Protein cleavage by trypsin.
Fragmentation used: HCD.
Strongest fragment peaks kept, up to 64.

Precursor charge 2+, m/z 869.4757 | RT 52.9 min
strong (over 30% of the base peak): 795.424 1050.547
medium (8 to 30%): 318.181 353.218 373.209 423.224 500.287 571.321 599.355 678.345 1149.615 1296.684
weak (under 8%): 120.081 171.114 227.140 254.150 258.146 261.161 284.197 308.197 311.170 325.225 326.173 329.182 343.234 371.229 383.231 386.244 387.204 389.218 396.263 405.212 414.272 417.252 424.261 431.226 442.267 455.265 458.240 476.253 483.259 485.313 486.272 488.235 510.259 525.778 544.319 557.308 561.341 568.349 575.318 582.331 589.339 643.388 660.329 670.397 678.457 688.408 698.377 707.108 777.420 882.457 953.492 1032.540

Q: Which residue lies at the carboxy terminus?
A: K, lysine.

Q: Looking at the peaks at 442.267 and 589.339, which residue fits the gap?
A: The separation is 147.072, consistent with phenylalanine (F) at residue mass 147.068.

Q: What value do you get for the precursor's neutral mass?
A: 1736.937 Da, calculated as (m/z − 1.00728) × 2.

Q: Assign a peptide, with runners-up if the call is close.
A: ASIGLFVPASPPLDPEK [99%]

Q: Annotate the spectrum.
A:
120.081 → immonium F
171.114 → internal IG
254.150 → b3-18
258.146 → y2-18
261.161 → internal LF
284.197 → internal IGL
308.197 → internal PPL
311.170 → b4-18
318.181 → internal GLF
326.173 → internal PLD
329.182 → b4
371.229 → internal SIGL
373.209 → y3
414.272 → a5
417.252 → internal GLFV
423.224 → internal PPLD
442.267 → b5
488.235 → y4
525.778 → y10^2
561.341 → a6
571.321 → b6-18
589.339 → b6
670.397 → b7-18
688.408 → b7
698.377 → y6
777.420 → y7-18
795.424 → y7
882.457 → y8
953.492 → y9
1032.540 → y10-18
1050.547 → y10
1149.615 → y11
1296.684 → y12

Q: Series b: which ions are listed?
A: b4, b5, b6 and b7.

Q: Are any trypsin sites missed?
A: No.

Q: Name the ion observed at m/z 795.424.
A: m/z 795.424 corresponds to y7, i.e. the last 7 residues (PPLDPEK), charge 1+.

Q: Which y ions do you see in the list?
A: y3, y4, y6, y7, y8, y9, y10, y11 and y12.